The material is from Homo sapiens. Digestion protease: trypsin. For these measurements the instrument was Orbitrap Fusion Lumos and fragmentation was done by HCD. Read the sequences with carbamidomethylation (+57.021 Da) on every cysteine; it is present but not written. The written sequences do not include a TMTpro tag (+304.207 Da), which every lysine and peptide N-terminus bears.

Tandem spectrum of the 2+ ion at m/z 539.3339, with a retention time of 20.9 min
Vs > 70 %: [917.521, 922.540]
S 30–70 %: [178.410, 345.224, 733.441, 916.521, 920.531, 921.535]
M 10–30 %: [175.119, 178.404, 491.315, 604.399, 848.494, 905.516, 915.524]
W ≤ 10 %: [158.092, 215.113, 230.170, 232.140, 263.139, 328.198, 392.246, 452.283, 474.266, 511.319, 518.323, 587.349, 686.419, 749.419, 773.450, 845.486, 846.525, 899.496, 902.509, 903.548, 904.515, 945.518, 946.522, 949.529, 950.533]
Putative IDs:
1. SVIELGR | 99%
Modifications: only the fixed ones
Formula: C41[13C]7H85N11[15N]2O14
Monoisotopic mass: 1076.6514 Da
Mass error: +1.7 ppm
Explained intensity: 28%
Cleavages seen: 6 of 6
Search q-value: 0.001
Protein's organism: Homo sapiens
Observed mass: 1076.653 Da
Specificity: one end was not made by the enzyme
Residues the ladder does not order: none
Matched peaks: y(1)-NH3 at 158.092; y(1) at 175.119; y(2)-NH3 at 215.113; y(2) at 232.140; y(3)-NH3 at 328.198; y(3) at 345.224; b(1) at 392.246; y(4) at 474.266; b(2) at 491.315; y(5) at 587.349; b(3) at 604.399; y(6) at 686.419; b(4) at 733.441; b(5) at 846.525; b(6) at 903.548